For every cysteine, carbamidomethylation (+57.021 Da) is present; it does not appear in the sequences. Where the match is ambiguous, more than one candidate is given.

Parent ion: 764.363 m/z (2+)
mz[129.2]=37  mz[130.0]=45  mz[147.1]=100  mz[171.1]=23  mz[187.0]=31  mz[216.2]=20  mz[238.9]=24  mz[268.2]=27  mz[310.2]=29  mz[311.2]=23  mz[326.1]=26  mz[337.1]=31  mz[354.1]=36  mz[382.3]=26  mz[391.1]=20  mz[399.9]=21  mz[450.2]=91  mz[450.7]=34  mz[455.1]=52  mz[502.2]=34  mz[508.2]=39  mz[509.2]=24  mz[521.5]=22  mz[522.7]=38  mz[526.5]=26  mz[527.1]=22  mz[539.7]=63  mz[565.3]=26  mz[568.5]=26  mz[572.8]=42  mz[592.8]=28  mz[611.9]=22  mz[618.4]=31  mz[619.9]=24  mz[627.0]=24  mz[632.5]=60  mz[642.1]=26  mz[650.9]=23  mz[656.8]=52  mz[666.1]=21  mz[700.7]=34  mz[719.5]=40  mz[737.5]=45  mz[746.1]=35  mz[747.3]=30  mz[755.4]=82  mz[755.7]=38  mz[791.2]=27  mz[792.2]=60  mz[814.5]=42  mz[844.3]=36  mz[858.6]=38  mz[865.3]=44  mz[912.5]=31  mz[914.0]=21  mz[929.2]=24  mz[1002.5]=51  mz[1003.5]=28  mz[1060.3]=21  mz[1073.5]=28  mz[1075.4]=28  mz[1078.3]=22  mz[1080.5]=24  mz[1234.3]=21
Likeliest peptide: ESHTAHQATDFGVK (99%)
Mods: none
Chemical formula: C65H98N20O23
Bond coverage: 8 of 13
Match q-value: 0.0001
Source protein: Plasminogen activator inhibitor 1 (Serpine1, P22777)
Species: Mus musculus
Precursor neutral mass: 1526.711 Da
Order not shown by the fragments: E1-H3, A8-T9, F11-V13
Matched peaks: 147.1 [y1]; 326.1 [a3]; 354.1 [b3]; 450.2 [y4]; 455.1 [b4]; 502.2 [y9²⁺]; 508.2 [b5-H2O]; 539.7 [b10²⁺]; 565.3 [y5]; 737.5 [y7]; 755.4 [parent-H2O²⁺]; 791.2 [b7]; 844.3 [b8-H2O]; 865.3 [y8]; 1002.5 [y9]; 1003.5 [y9+i]; 1060.3 [b10-H2O]; 1073.5 [y10]; 1078.3 [b10]

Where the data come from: organism=Mus musculus. Protein cleavage by trypsin. Expect fragment mass errors of up to 0.5 m/z.